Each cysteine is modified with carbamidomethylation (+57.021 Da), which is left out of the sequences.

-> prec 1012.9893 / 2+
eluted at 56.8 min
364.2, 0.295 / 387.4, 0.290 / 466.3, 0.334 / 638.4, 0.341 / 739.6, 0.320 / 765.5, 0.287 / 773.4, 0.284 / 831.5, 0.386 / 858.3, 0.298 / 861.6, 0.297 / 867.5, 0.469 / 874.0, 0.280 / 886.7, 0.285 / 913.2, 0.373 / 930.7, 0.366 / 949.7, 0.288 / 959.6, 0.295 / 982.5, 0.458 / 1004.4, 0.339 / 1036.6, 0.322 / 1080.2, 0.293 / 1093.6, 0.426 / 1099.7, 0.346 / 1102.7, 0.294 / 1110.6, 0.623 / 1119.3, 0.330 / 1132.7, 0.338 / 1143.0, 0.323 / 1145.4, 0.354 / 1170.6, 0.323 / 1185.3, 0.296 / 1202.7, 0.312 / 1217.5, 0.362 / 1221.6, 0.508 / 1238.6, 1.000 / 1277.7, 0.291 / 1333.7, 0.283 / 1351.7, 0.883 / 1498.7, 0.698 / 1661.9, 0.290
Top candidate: SLYYFIQQDTKGDYQR (confident, 99%)
Modified residues: none
Elemental formula: C92H133N23O29
Calculated mass: 2023.9640 Da
Mass error: +0.0 ppm
Bonds covered: 10 of 15
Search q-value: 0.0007
Precursor neutral mass: 2023.964 Da
Residues whose order the peaks leave open: S1-L2, T10-K11, G12-D13, Y14-R16
Interpreted peaks: b3 = 364.2, y3 = 466.3, y5 = 638.4, y13^2+ = 831.5, y7 = 867.5, y14^2+ = 913.2, y8 = 982.5, prec-H2O^2+ = 1004.4, y9 = 1110.6, y10 = 1238.6, y11-H2O = 1333.7, y11 = 1351.7, y12 = 1498.7, y13 = 1661.9

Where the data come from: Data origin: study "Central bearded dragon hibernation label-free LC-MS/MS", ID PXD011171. The sample originates from Pogona vitticeps. The digestion used trypsin. Acquired on Orbitrap Fusion Lumos. Expect fragment mass errors of up to 0.5 m/z.